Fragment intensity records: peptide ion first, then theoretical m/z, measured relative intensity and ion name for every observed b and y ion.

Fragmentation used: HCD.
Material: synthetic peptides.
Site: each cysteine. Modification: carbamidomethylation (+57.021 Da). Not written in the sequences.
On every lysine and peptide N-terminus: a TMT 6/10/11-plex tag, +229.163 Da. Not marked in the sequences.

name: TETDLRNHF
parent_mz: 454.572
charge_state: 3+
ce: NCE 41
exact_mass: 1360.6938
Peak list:
166.086|34 <y(1)>
303.145|8 <y(2)>
331.218|22 <b(1)>
343.690|8 <y(5)^2>
417.188|2 <y(3)>
460.260|38 <b(2)>
473.264|28 <b(6)^2>
530.285|12 <b(7)^2>
561.308|14 <b(3)>
573.289|5 <y(4)>
676.335|100 <b(4)>
686.373|7 <y(5)>
789.419|10 <b(5)>
902.448|3 <y(7)>

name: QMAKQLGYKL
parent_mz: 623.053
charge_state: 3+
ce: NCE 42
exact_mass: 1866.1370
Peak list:
132.102|21 <y(1)>
358.229|100 <b(1)>
459.286|36 <b(4)^2>
489.269|52 <b(2)>
489.360|38 <y(2)>
523.315|55 <b(5)^2>
560.306|38 <b(3)>
579.857|24 <b(6)^2>
608.368|43 <b(7)^2>
652.423|24 <y(3)>
654.426|10 <y(7)^2>
689.945|24 <y(8)^2>
709.445|83 <y(4)>
755.465|26 <y(9)^2>
822.529|43 <y(5)>
917.564|14 <b(4)>
950.587|17 <y(6)>
1045.623|7 <b(5)>

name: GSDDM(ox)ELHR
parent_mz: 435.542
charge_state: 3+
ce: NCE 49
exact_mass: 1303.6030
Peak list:
156.593|13 <y(2)^2>
175.119|100 <y(1)>
287.192|23 <b(1)>
312.178|47 <y(2)>
374.224|28 <b(2)>
425.262|30 <y(3)>
489.251|88 <b(3)>
554.305|11 <y(4)>
604.278|88 <b(4)>

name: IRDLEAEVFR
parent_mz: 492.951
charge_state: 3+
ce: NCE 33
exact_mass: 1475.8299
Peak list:
175.119|43 <y(1)>
250.181|9 <b(2)^2>
307.695|51 <b(3)^2>
322.187|12 <y(2)>
343.254|4 <b(1)>
364.237|5 <b(4)^2>
421.256|27 <y(3)>
428.758|28 <b(5)^2>
464.277|11 <b(6)^2>
528.798|100 <b(7)^2>
550.298|24 <y(4)>
567.799|4 <y(9)^2>
578.332|60 <b(8)^2>
621.336|57 <y(5)>
651.866|19 <b(9)^2>
750.378|20 <y(6)>
856.509|3 <b(5)>
863.462|23 <y(7)>
927.546|1 <b(6)>
978.489|6 <y(8)>
1056.589|17 <b(7)>
1155.657|6 <b(8)>

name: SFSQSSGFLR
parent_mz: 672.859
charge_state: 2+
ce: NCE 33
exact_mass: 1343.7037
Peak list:
175.119|100 <y(1)>
288.203|7 <y(2)>
317.202|46 <b(1)>
435.271|4 <y(3)>
464.271|22 <b(2)>
492.293|7 <y(4)>
551.303|16 <b(3)>
579.325|10 <y(5)>
666.357|16 <y(6)>
679.361|25 <b(4)>
766.393|14 <b(5)>
794.416|9 <y(7)>
853.425|12 <b(6)>
881.448|21 <y(8)>
910.447|43 <b(7)>
1028.516|24 <y(9)>
1057.515|42 <b(8)>
1170.599|24 <b(9)>

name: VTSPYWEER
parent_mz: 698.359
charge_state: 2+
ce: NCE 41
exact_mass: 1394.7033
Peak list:
175.119|100 <y(1)>
304.162|71 <y(2)>
329.239|52 <b(1)>
430.286|36 <b(2)>
433.204|7 <y(3)>
517.318|66 <b(3)>
534.243|4 <y(8)^2>
614.371|3 <b(4)>
619.283|11 <y(4)>
777.434|52 <b(5)>
782.347|4 <y(5)>
879.400|19 <y(6)>
963.514|7 <b(6)>
966.432|11 <y(7)>
1067.479|21 <y(8)>
1092.556|5 <b(7)>

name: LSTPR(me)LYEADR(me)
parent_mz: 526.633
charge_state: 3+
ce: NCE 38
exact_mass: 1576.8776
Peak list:
189.135|100 <y(1)>
304.162|9 <y(2)>
343.254|13 <b(1)>
375.199|20 <y(3)>
399.755|6 <b(5)^2>
430.286|17 <b(2)>
456.297|2 <b(6)^2>
504.241|19 <y(4)>
524.283|6 <y(8)^2>
531.334|34 <b(3)>
537.829|4 <b(7)^2>
602.350|21 <b(8)^2>
618.323|14 <y(10)^2>
628.387|2 <b(4)>
637.869|8 <b(9)^2>
667.305|31 <y(5)>
695.382|50 <b(10)^2>
780.389|22 <y(6)>
1235.638|4 <y(10)>

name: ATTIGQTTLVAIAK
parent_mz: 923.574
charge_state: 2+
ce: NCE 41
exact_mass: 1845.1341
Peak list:
301.207|39 <b(1)>
376.276|100 <y(1)>
402.255|35 <b(2)>
447.313|39 <y(2)>
503.303|57 <b(3)>
560.397|17 <y(3)>
616.387|36 <b(4)>
631.434|26 <y(4)>
673.408|25 <b(5)>
730.502|9 <y(5)>
773.474|10 <y(13)^2>
801.467|24 <b(6)>
843.586|8 <y(6)>
902.514|13 <b(7)>
944.634|3 <y(7)>
1003.562|19 <b(8)>
1045.682|4 <y(8)>
1116.646|12 <b(9)>
1215.715|8 <b(10)>
1230.762|4 <y(10)>
1286.752|5 <b(11)>